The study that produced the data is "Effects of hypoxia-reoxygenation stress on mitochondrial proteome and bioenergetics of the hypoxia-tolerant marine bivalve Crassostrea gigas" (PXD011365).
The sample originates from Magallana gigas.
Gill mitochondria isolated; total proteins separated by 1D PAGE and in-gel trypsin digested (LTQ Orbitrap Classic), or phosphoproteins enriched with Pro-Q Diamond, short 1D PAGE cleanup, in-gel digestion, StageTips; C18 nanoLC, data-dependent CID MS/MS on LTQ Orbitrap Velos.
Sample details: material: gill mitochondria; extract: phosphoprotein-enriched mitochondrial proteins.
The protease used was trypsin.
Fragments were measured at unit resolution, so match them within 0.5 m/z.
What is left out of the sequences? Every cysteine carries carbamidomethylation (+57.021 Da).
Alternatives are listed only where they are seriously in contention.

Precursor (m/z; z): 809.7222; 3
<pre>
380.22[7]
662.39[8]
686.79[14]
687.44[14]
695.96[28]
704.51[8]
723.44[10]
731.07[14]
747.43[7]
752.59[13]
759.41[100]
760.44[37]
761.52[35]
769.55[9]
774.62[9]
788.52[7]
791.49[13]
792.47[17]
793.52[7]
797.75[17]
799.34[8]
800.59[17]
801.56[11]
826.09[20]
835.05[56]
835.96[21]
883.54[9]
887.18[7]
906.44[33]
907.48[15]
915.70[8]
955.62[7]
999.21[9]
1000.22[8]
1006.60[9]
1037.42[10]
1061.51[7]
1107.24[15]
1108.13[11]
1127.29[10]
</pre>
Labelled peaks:
- y6, 662.39
- y7 +P, 759.41
- y7^2+, 380.22
- y8 +F, 906.44
- y9 +M, 1037.42
- b10, 1061.51
- b13^2+ +LSE, 695.96
- b15^2+ +MF, 835.05
- b16^2+ +P, 883.54
- b18^2+ +GS, 955.62
- b21^2+ +TEI, 1127.29
- b13-H2O^2+, 686.79
- b14-H2O^2+, 752.59
- b15-H2O^2+, 826.09
- y7 iso1, 760.44
- y8 iso1, 907.48
Putative peptide: NIASSVDKDMLSEMFPGSTEIR (strong, 90%)
Calculated monoisotopic mass: 2426.1458 Da
Explained intensity: 56%
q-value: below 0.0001
Precursor neutral mass: 2426.145 Da
Residues the ladder does not order: N1-M10, L11-E13, G17-S18, T19-I21